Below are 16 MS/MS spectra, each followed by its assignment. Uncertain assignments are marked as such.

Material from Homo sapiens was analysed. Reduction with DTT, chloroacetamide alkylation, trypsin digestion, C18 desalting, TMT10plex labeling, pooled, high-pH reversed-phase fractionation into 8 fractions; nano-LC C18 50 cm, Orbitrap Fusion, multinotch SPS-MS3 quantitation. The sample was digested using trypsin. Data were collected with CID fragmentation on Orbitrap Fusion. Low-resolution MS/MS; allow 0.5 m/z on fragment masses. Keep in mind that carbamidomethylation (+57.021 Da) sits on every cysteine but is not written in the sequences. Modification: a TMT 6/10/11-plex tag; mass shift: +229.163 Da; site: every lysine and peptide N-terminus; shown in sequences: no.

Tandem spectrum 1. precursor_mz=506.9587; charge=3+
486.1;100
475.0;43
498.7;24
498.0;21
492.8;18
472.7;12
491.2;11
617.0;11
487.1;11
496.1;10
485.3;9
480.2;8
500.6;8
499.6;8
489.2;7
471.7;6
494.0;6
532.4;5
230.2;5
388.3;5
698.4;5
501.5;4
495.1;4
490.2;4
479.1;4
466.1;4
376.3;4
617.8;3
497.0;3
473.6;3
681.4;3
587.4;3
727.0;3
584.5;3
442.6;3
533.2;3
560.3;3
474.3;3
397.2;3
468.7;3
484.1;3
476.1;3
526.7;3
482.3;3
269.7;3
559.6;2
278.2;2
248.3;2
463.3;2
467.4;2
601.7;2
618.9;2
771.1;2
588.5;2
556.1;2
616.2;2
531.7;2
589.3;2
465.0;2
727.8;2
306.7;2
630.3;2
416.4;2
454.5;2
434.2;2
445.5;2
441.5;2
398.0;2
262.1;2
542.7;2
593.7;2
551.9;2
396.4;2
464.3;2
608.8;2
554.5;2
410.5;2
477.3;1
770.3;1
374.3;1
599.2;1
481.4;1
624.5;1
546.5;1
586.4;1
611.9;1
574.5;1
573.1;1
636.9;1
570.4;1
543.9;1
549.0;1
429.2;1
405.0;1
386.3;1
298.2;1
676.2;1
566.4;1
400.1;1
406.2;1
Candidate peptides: no reliable match
Observed mass: 1517.854 Da

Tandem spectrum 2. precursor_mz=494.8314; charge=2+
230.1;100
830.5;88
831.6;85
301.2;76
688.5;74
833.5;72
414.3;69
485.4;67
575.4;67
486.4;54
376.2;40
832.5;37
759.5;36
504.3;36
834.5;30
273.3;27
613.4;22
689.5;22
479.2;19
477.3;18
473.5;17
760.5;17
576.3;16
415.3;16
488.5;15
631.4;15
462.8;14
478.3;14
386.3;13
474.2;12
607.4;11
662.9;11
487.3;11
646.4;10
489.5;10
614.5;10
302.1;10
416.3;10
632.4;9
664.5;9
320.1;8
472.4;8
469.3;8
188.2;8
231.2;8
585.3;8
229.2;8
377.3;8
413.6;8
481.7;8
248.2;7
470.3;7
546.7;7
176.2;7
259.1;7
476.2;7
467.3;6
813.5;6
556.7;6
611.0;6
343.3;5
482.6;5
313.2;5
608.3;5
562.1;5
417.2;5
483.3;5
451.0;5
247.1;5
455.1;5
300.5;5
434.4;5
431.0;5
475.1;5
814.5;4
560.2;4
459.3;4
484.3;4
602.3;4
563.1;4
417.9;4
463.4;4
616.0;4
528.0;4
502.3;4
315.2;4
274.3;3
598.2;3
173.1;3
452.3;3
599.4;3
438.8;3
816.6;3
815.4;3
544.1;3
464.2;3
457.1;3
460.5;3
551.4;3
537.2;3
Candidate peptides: unassigned
Observed mass: 987.648 Da

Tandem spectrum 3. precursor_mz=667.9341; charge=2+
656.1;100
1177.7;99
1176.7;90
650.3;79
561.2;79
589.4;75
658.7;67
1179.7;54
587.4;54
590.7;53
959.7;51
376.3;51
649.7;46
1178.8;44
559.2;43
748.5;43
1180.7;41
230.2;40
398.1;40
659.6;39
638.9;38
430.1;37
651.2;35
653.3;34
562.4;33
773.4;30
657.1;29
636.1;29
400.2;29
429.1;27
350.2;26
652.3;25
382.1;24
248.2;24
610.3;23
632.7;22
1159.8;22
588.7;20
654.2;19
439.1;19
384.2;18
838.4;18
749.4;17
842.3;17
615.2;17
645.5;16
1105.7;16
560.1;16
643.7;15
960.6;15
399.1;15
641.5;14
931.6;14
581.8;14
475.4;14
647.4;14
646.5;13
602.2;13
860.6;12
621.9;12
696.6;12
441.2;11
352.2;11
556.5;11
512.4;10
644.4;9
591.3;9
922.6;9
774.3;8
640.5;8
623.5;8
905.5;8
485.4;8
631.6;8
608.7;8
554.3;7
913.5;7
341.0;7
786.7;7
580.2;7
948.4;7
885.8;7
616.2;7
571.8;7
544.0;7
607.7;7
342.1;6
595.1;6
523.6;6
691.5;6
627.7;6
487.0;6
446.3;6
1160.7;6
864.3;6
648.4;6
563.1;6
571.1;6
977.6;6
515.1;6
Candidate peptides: no peptide assigned
Observed mass: 1333.854 Da

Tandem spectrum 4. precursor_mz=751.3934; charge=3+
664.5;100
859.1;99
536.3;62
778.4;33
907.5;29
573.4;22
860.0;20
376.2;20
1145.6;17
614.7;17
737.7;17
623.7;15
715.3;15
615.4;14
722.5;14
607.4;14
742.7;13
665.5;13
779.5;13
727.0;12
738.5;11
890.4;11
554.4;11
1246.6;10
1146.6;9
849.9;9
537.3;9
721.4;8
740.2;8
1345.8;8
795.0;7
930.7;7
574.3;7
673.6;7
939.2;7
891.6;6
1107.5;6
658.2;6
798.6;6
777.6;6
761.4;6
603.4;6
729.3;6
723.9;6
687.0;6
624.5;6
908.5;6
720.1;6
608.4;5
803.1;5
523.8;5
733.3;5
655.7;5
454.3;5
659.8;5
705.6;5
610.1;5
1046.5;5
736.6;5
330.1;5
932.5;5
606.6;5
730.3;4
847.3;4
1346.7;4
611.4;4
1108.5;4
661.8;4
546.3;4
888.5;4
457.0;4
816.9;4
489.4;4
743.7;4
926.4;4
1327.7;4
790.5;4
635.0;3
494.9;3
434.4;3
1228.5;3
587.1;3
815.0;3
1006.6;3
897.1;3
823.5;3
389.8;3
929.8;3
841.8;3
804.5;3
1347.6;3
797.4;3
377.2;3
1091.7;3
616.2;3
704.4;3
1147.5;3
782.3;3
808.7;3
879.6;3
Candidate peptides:
* MELSLENVTVEGNACK, probability 0.99
Modified residues: only the fixed ones; Chemical formula: C89[13C]8H164N22[15N]2O32S2; Share of listed intensity explained: 57%; Observed mass: 2251.158 Da
Peak labels: 664.5 (b10-H2O++), 859.1 (b14++), 536.3 (y2+), 778.4 (y5+), 907.5 (y6+), 573.4 (b8++), 376.2 (y1+), 1145.6 (b8+), 623.7 (b9++), 607.4 (y3+), 779.5 (y5+ isotope), 890.4 (y6-NH3+), 554.4 (y8++), 1246.6 (b9+), 1146.6 (b8+ isotope), 849.9 (b14-H2O++), 537.3 (y2+ isotope), 721.4 (y4+), 1345.8 (b10+), 891.6 (y6-NH3+ isotope), 761.4 (y5-NH3+), 603.4 (b3+), 908.5 (y6+ isotope), 608.4 (y3+ isotope), 1046.5 (b7+), 932.5 (b6+), 1346.7 (b10+ isotope), 1006.6 (y7+), 823.5 (b13++), 377.2 (y1+ isotope)

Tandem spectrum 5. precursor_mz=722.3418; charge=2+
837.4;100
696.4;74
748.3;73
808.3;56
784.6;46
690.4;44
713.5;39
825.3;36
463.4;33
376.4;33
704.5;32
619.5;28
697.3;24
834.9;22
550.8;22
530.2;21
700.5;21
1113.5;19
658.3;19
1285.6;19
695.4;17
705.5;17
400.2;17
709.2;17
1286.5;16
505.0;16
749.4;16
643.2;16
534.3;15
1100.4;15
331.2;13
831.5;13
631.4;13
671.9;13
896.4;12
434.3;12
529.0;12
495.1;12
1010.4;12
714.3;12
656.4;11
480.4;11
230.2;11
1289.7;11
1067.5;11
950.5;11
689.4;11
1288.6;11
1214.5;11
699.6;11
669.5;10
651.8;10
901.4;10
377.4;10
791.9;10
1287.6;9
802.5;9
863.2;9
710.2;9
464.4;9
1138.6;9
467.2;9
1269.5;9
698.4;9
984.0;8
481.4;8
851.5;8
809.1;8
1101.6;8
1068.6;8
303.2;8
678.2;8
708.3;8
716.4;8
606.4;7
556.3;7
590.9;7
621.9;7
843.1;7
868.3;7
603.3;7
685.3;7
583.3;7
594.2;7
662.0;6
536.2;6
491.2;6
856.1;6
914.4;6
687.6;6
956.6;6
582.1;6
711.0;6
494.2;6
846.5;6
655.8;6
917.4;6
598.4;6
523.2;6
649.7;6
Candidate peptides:
* TYSDEANQMR, probability 0.99
Modified residues: only the fixed ones; Chemical formula: C56[13C]4H95N16[15N]O22S; Share of listed intensity explained: 29%; Observed mass: 1442.669 Da
Peak labels: 696.4 (b4+), 748.3 (y6+), 713.5 (precursor-H2O++), 825.3 (b5+), 619.5 (y5+), 697.3 (b4+ isotope), 530.2 (y4-H2O+), 1113.5 (y9+), 749.4 (y6+ isotope), 331.2 (b1+), 896.4 (b6+), 434.3 (y3+), 1010.4 (b7+), 950.5 (y8+), 863.2 (y7+), 1138.6 (b8+), 1269.5 (b9+), 303.2 (a1+), 678.2 (b4-H2O+), 494.2 (b2+)

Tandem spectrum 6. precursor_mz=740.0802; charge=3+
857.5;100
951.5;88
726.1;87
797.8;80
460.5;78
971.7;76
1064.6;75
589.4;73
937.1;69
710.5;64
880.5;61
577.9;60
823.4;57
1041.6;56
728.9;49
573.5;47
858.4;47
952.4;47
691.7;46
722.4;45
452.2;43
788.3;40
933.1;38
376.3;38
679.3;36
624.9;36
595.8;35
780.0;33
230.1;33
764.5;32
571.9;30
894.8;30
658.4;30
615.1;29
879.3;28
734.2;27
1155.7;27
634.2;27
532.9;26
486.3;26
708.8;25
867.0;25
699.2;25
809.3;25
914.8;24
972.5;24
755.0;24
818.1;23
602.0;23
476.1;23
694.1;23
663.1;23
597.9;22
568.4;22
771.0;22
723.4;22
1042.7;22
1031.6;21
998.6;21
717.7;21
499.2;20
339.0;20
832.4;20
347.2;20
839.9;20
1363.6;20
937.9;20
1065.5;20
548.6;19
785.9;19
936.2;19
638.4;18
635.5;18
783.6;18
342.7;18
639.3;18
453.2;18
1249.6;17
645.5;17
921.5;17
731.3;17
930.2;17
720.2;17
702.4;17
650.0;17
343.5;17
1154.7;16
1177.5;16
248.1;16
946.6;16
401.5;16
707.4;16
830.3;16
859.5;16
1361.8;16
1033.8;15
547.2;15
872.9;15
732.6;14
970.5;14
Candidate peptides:
* GMEFEGAIIALFHLLATR, probability 0.99
Modified residues: only the fixed ones; Chemical formula: C100[13C]4H165N24[15N]O26S; Share of listed intensity explained: 29%; Observed mass: 2217.219 Da
Peak labels: 857.5 (y7+), 951.5 (b7+), 1064.6 (b8+), 589.4 (b9++), 710.5 (y6+), 577.9 (y10++), 823.4 (b5+), 1041.6 (y9+), 573.5 (y5+), 858.4 (y7+ isotope), 952.4 (b7+ isotope), 624.9 (b10++), 734.2 (precursor-H2O+++), 755.0 (b12++), 1042.7 (y9+ isotope), 347.2 (y3+), 1065.5 (b8+ isotope), 1154.7 (y10+), 1361.8 (b11+), 970.5 (y8+)

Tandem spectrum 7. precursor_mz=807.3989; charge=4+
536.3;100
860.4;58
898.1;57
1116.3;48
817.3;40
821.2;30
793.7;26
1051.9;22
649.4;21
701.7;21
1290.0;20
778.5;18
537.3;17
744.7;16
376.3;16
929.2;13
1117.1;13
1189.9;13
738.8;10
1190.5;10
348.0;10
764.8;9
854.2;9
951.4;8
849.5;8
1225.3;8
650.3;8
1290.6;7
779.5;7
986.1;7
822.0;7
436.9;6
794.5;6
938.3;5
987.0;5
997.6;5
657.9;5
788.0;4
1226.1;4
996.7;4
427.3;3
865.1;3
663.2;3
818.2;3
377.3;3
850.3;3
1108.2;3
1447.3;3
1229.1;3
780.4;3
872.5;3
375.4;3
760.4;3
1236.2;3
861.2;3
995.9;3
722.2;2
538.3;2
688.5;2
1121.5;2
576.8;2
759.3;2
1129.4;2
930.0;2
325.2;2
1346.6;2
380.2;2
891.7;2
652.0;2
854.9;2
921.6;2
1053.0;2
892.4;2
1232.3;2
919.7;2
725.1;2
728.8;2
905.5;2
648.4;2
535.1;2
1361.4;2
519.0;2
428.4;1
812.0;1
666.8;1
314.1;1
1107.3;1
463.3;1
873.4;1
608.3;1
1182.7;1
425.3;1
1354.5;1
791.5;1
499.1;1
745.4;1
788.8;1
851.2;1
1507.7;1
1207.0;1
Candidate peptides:
* TSAAQAIHPGCGFLSENMEFAELCK, probability 0.99
Modified residues: only the fixed ones; Chemical formula: C134[13C]8H222N34[15N]2O43S3; Share of listed intensity explained: 47%; Observed mass: 3225.566 Da
Peak labels: 536.3 (y2+), 1116.3 (b19++), 821.2 (b14++), 1051.9 (b18++ or y16-H2O++), 649.4 (y3+), 1290.0 (b22++), 778.5 (y4+), 537.3 (y2+ isotope), 376.3 (y1+), 929.2 (b16++), 1189.9 (b20++), 764.8 (b13++), 849.5 (y5+), 1225.3 (b21++), 650.3 (y3+ isotope), 779.5 (y4+ isotope), 986.1 (b17++), 996.7 (y6+), 377.3 (y1+ isotope), 850.3 (y5+ isotope), 872.5 (b7+), 760.4 (y4-H2O+), 688.5 (b5+), 759.3 (b6+), 873.4 (b7+ isotope)

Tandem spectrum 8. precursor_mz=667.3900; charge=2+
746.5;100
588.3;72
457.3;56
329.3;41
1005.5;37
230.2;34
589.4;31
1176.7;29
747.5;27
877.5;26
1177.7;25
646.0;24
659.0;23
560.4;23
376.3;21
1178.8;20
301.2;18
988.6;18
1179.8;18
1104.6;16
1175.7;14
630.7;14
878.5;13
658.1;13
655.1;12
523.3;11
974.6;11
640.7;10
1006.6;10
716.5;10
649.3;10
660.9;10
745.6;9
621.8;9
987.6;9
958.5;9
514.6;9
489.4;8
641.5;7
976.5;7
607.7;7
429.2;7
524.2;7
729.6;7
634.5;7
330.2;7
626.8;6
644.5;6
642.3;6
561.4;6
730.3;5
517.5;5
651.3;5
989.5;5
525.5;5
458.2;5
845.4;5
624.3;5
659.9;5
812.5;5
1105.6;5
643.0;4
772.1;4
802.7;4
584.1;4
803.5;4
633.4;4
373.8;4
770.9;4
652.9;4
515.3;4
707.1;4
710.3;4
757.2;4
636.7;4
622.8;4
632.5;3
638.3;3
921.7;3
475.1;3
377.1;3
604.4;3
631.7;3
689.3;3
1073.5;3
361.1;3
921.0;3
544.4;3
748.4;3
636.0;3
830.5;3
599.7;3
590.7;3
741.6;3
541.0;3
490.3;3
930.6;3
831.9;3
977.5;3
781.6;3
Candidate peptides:
* VQMPCLK, probability 0.99
Modified residues: only the fixed ones; Chemical formula: C53[13C]8H106N12[15N]2O14S2; Share of listed intensity explained: 49%; Observed mass: 1332.765 Da
Peak labels: 746.5 (y4+), 588.3 (b3+), 457.3 (b2+), 329.3 (b1+), 1005.5 (y6+), 589.4 (b3+ isotope), 747.5 (y4+ isotope), 877.5 (y5+), 560.4 (a3+), 376.3 (y1+), 301.2 (a1+), 988.6 (y6-NH3+), 878.5 (y5+ isotope), 1006.6 (y6+ isotope), 649.3 (y3+), 987.6 (y6-H2O+), 958.5 (b6+), 489.4 (y2+), 989.5 (y6-NH3+ isotope), 458.2 (b2+ isotope), 845.4 (b5+), 377.1 (y1+ isotope), 490.3 (y2+ isotope)

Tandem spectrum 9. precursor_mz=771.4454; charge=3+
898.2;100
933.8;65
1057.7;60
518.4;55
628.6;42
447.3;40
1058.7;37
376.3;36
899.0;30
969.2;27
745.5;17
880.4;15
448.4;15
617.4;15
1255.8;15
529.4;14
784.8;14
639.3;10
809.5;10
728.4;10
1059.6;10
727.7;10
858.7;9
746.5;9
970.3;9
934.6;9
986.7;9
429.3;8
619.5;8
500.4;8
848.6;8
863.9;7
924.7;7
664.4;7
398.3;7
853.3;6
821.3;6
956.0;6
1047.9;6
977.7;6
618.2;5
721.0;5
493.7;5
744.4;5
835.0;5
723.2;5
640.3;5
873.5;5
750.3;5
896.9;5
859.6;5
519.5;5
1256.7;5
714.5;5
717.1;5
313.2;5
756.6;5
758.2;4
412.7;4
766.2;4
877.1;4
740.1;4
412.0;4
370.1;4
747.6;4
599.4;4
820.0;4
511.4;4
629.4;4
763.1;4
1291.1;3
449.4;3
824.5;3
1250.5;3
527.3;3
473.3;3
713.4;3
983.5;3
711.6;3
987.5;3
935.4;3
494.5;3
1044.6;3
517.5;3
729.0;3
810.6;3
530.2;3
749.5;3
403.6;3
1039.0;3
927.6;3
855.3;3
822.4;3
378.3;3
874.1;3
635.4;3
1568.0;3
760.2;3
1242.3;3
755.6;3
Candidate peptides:
* ALLDLCAAPGGWLQVAAK, probability 0.99
Modified residues: only the fixed ones; Chemical formula: C100[13C]8H176N24[15N]2O27S; Share of listed intensity explained: 63%; Observed mass: 2311.314 Da
Peak labels: 898.2 (b15++), 933.8 (b16++), 1057.7 (b8+), 518.4 (y3+), 628.6 (y10++), 447.3 (y2+), 1058.7 (b8+ isotope), 376.3 (y1+), 969.2 (b17++), 745.5 (y5+), 448.4 (y2+ isotope), 617.4 (y4+), 1255.8 (y10+), 529.4 (b8++), 784.8 (b13++), 858.7 (y6+), 746.5 (y5+ isotope), 986.7 (b7+), 429.3 (y2-H2O+), 500.4 (y3-H2O+), 618.2 (y4+ isotope), 859.6 (y6+ isotope), 519.5 (y3+ isotope), 1256.7 (y10+ isotope), 599.4 (y4-H2O+), 987.5 (b7+ isotope), 1044.6 (y7+), 1568.0 (b13+), 755.6 (b5+)

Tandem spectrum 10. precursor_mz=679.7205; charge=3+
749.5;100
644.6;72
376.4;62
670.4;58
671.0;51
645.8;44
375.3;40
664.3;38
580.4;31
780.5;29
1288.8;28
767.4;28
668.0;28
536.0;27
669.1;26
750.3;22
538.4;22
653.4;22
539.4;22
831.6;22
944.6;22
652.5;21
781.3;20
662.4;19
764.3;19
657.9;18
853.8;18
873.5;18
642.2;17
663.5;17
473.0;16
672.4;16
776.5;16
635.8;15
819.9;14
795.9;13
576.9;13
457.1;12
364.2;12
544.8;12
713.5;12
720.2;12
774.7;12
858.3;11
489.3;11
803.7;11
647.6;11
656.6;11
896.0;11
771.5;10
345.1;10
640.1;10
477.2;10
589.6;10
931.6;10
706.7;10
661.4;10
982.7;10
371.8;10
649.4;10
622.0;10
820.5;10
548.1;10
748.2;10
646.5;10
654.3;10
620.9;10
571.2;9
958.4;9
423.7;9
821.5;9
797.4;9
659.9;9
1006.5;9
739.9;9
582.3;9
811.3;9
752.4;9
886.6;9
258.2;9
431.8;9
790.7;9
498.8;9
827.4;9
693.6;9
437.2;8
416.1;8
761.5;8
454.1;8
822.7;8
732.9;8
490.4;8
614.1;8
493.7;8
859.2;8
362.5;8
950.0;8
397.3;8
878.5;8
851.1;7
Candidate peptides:
* VLM[+15.9949]GNIASGAEPYIK, probability 0.99
Modified residues: oxidation on M3; Chemical formula: C86[13C]8H155N19[15N]2O26S; Share of listed intensity explained: 30%; Observed mass: 2036.140 Da
Peak labels: 749.5 (y4+), 644.6 (b11++), 376.4 (y1+), 375.3 (y4++), 580.4 (b10++), 1288.8 (b11+), 750.3 (y4+ isotope), 831.6 (b14++), 944.6 (b7+), 652.5 (y3+), 873.5 (b6+), 473.0 (b7++), 544.8 (b9++), 489.3 (y2+), 931.6 (y6-H2O+), 693.6 (b12++), 878.5 (y5+)

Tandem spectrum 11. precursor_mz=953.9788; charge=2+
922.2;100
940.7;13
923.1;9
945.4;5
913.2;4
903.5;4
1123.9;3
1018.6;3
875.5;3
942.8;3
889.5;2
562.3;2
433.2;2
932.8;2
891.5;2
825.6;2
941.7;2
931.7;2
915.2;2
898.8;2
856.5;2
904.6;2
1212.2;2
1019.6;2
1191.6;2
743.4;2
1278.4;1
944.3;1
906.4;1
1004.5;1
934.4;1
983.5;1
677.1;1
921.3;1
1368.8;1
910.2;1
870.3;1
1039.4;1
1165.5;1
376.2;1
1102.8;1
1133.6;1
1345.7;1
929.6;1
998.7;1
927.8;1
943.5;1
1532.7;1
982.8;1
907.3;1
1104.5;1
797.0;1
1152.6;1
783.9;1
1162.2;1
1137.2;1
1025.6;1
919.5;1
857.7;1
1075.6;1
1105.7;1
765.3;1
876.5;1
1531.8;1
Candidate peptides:
* M[+15.9949]YSFDDVLEEGK, probability 0.90
Modified residues: oxidation on M1; Chemical formula: C79[13C]8H133N15[15N]2O28S; Share of listed intensity explained: 8%; Observed mass: 1905.943 Da
Peak labels: 903.5 (y6+), 1018.6 (y7+), 889.5 (b5+), 562.3 (y3+), 433.2 (y2+), 904.6 (y6+ isotope), 1019.6 (y7+ isotope)

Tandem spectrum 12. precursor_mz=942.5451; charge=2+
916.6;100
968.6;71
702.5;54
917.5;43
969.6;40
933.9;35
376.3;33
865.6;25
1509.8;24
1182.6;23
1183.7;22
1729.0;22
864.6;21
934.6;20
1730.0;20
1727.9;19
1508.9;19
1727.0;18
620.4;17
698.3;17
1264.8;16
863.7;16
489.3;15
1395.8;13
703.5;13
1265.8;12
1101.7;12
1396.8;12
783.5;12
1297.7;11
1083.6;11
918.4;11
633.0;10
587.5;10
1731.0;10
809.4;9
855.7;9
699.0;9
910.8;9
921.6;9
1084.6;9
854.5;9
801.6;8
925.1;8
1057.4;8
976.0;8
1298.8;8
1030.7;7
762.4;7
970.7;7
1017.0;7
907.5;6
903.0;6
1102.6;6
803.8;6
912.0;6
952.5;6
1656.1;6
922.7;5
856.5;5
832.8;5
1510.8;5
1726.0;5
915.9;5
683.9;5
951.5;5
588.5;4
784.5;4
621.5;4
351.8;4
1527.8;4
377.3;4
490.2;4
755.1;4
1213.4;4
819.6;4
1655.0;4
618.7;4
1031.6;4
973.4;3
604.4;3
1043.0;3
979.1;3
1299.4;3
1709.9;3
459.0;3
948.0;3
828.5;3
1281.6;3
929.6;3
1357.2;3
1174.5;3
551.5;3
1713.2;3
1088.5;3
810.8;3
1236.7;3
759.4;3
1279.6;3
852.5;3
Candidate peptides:
* KDVDNAYMIK, probability 0.99
Modified residues: only the fixed ones; Chemical formula: C76[13C]12H145N16[15N]3O23S; Share of listed intensity explained: 57%; Observed mass: 1883.076 Da
Peak labels: 916.6 (b4+), 968.6 (y6+), 702.5 (b2+), 917.5 (b4+ isotope), 969.6 (y6+ isotope), 933.9 (precursor-H2O++), 376.3 (y1+), 1182.6 (y8+), 1508.9 (b9+), 620.4 (y3+), 1264.8 (b7+), 489.3 (y2+), 1395.8 (b8+), 703.5 (b2+ isotope), 1265.8 (b7+ isotope), 1101.7 (b6+), 1396.8 (b8+ isotope), 783.5 (y4+), 1297.7 (y9+), 1083.6 (y7+), 633.0 (b7++), 587.5 (b1+), 854.5 (y5+), 801.6 (b3+), 1298.8 (y9+ isotope), 1030.7 (b5+), 1102.6 (b6+ isotope), 951.5 (y6-NH3+), 588.5 (b1+ isotope), 621.5 (y3+ isotope), 377.3 (y1+ isotope), 490.2 (y2+ isotope), 1031.6 (b5+ isotope), 1236.7 (a7+), 1279.6 (y9-H2O+)

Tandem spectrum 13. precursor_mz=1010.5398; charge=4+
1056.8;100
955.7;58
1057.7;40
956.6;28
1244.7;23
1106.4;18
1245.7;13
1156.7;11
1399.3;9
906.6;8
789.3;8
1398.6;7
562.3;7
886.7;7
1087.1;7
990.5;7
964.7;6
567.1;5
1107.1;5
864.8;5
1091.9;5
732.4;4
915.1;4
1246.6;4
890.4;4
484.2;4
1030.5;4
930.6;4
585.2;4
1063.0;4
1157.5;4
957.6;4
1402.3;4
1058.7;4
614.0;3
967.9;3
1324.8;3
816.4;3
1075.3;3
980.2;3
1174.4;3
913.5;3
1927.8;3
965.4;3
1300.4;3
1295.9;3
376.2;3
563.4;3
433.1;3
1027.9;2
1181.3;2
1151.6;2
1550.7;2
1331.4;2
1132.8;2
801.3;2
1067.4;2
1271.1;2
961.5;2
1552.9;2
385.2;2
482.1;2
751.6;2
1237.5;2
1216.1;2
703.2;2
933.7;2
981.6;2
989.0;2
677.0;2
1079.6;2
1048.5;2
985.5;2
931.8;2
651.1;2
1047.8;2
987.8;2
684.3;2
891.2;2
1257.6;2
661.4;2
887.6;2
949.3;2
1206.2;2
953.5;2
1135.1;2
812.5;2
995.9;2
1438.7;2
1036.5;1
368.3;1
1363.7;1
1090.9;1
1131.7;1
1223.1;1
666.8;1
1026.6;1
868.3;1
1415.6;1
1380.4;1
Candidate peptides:
* GEETGIDVTLPTGEVTVPGVSGDVSLPEIATGGLEGK, probability 0.99
Modified residues: only the fixed ones; Chemical formula: C170[13C]8H294N40[15N]2O63; Share of listed intensity explained: 37%; Observed mass: 4038.130 Da
Peak labels: 1056.8 (y20++), 1244.7 (b10+), 1106.4 (y21++), 1245.7 (b10+ isotope), 1156.7 (y22++), 789.3 (y6+), 562.3 (y3+), 732.4 (y5+), 890.4 (y7+), 1030.5 (b8+), 816.4 (b6+), 913.5 (b7-H2O+), 376.2 (y1+), 563.4 (y3+ isotope), 433.1 (y2+), 961.5 (y8+), 891.2 (y7+ isotope)

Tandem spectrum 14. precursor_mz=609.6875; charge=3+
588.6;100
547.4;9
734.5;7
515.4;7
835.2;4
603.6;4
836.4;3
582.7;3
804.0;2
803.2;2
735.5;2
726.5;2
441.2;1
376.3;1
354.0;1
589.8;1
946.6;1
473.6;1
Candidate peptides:
* FKM[+15.9949]PDMNIK, probability 0.90
Modified residues: oxidation on M3; Chemical formula: C74[13C]12H142N15[15N]3O20S2; Share of listed intensity explained: 7%; Observed mass: 1826.041 Da
Peak labels: 547.4 (b5++ or y7++), 376.3 (y1+), 946.6 (y6+)

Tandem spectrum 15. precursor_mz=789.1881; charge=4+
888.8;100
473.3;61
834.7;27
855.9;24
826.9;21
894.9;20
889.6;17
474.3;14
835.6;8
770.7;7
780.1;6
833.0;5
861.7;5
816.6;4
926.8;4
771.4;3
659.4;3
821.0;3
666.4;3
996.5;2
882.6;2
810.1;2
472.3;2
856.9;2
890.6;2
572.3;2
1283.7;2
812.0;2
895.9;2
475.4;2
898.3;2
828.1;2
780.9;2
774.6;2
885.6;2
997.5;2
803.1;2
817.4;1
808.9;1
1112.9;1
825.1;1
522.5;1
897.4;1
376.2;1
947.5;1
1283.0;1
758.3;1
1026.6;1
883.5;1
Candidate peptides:
* TASAETPRPSQLAQPSPFQLSASVPK, probability 0.90
Modified residues: only the fixed ones; Chemical formula: C134[13C]8H231N35[15N]2O43; Share of listed intensity explained: 31%; Observed mass: 3152.723 Da
Peak labels: 473.3 (y2+), 834.7 (b14++ or y14-H2O++), 474.3 (y2+ isotope), 770.7 (b13++), 926.8 (b16++), 659.4 (y4+), 572.3 (y3+)

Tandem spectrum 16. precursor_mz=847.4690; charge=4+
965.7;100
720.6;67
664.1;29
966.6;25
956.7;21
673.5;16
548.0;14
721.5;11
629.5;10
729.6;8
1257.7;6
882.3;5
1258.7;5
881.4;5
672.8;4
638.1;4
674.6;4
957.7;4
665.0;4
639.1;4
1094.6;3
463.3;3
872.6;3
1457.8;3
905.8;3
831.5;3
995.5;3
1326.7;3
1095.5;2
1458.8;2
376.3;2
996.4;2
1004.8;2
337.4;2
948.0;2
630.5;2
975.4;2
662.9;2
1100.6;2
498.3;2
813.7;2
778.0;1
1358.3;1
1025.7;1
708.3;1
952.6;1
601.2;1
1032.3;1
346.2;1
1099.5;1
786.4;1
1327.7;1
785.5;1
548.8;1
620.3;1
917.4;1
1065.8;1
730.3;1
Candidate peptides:
* IEEPSPIVYSLPAPELPEAFFGTPISK, probability 0.99
Modified residues: only the fixed ones; Chemical formula: C155[13C]8H250N30[15N]2O45; Share of listed intensity explained: 70%; Observed mass: 3385.847 Da
Peak labels: 965.7 (y16++), 720.6 (b11-H2O++), 956.7 (y16-H2O++), 673.5 (y4+), 548.0 (b8++), 629.5 (b9++), 729.6 (b11++), 1257.7 (b9+), 1258.7 (b9+ isotope), 881.4 (y14++), 672.8 (b10++), 674.6 (y4+ isotope), 1094.6 (b8+), 463.3 (y2+), 872.6 (y14-H2O++), 1457.8 (b11+), 831.5 (y6+), 995.5 (b7+), 1326.7 (b10-H2O+), 1095.5 (b8+ isotope), 1458.8 (b11+ isotope), 376.3 (y1+), 1327.7 (b10-H2O+ isotope)